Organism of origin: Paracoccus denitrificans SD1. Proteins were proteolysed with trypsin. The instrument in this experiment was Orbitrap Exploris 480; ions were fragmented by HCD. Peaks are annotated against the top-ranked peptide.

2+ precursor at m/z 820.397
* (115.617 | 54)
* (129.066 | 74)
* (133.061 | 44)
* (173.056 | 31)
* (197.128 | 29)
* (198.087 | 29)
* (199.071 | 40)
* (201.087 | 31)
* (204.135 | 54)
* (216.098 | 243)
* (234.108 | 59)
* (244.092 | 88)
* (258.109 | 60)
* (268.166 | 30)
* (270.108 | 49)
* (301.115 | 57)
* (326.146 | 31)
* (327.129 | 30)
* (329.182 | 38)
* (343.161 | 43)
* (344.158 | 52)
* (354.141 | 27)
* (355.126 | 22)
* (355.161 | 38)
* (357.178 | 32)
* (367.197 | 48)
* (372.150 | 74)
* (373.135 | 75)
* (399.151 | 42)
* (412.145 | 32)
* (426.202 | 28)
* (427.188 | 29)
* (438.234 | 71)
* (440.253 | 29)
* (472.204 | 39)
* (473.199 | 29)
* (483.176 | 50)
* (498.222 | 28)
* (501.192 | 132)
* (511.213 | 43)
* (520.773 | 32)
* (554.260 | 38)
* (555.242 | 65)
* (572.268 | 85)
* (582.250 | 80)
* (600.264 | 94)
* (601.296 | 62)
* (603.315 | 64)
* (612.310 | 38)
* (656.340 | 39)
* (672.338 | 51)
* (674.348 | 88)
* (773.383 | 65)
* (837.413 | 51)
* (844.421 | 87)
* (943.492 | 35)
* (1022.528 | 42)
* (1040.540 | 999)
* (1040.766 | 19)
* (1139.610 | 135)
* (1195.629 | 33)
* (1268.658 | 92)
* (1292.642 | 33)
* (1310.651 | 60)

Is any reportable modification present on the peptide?
No, there is none to report.

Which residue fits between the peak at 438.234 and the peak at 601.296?
Subtraction gives 163.062, which matches the residue mass of tyrosine (Y) (163.063).

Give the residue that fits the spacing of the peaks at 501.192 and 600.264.
The two peaks differ by 99.072; this matches valine (V), residue mass 99.068.

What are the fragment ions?
204.135 [y2+ +GK]; 367.197 [y3+ +Y]; 438.234 [y4+ +A]; 601.296 [y5+ +Y]; 672.338 [y6+ +A]; 773.383 [y7+ +T]; 844.421 [y8+ +A]; 943.492 [y9+ +V]; 1040.540 [y10+ +P]; 520.773 [y10++]; 1139.610 [y11+ +V]; 1268.658 [y12+ +E]; 129.066 [b2+ +GA]; 244.092 [b3+ +D]; 301.115 [b4+ +G]; 372.150 [b5+ +A]; 501.192 [b6+ +E]; 600.264 [b7+ +V]; 1022.528 [y10-H2O+]; 354.141 [b5-H2O+]; 483.176 [b6-H2O+]; 582.250 [b7-H2O+]; 216.098 [a3+]; 344.158 [a5+]; 473.199 [a6+]; 572.268 [a7+]; 173.056 [int DG]; 197.128 [int VP]; 201.087 [int AE]; 258.109 [int GAE]; 268.166 [int PVA]; 357.178 [int GAEV]; 373.135 [int DGAE]; 440.253 [int PVATA]; 603.315 [int PVATAY]

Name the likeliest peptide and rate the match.
GADGAEVPVATAYAYGK
Estimated confidence: 90%
Other candidates: none found

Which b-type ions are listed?
b2, b3, b4, b5, b6 and b7.

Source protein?
5'-Nucleotidase domain protein (Pden_2882, A1B622), residues 265 to 281.

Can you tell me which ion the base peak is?
At m/z 1040.540 the ion is y10+, which denotes the last 10 residues (PVATAYAYGK), charge 1+.

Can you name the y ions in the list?
y2, y3, y4, y5, y6, y7, y8, y9, y10, y11 and y12.